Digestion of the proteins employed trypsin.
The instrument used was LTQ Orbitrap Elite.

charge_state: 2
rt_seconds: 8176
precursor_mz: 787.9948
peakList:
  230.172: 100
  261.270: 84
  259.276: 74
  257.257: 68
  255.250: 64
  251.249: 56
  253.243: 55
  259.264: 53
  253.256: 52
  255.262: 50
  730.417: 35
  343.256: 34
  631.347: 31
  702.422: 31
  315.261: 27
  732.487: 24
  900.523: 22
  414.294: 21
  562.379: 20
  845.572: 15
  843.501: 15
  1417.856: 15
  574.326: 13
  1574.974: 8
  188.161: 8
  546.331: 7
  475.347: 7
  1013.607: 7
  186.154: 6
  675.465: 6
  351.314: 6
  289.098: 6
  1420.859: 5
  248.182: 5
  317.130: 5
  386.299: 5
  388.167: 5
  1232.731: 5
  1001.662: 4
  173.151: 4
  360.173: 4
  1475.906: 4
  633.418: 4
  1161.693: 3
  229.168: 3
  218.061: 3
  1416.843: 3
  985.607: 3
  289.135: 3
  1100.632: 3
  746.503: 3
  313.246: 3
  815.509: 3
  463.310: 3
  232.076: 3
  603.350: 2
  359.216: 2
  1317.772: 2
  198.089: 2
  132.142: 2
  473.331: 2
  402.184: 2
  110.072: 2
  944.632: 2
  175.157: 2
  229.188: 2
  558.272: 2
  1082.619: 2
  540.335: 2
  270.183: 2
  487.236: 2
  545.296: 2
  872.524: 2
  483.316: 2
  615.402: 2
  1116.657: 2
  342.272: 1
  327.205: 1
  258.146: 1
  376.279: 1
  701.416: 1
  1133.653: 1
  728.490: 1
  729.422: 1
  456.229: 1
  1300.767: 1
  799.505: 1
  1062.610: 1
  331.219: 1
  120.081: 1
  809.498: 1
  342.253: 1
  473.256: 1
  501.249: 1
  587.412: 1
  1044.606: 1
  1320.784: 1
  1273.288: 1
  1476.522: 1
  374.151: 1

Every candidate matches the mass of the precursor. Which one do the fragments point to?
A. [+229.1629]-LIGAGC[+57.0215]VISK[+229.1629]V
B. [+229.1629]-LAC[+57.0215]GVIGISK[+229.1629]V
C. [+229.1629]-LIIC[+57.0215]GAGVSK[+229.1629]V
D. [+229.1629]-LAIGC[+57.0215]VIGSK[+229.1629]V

[+229.1629]-LAC[+57.0215]GVIGISK[+229.1629]V (B). Looking at matched b and y ions, we get 9 for A, 18 for B, 6 for C and 10 for D.

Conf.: 99%
Peak identities:
y2 475.35
y3 562.38
y4 675.47
y5 732.49
y6 845.57
y7 944.63
y8 1001.66
y9 1161.69
y10 1232.73
b1 343.26
b2 414.29
b3 574.33
b4 631.35
b5 730.42
b6 843.50
b7 900.52
b8 1013.61
b9 1100.63
a1 315.26
a2 386.30
a3 546.33
a4 603.35
a5 702.42
a6 815.51
a7 872.52
a8 985.61
prec 1574.97
GIS internal 258.15
GVI internal 270.18
AC[+57.0215]G internal 289.10
C[+57.0215]GV internal 317.13
GVIG internal 327.21
AC[+57.0215]GV internal 388.17
GISK[+229.1629] internal 615.40
whole tag 230.17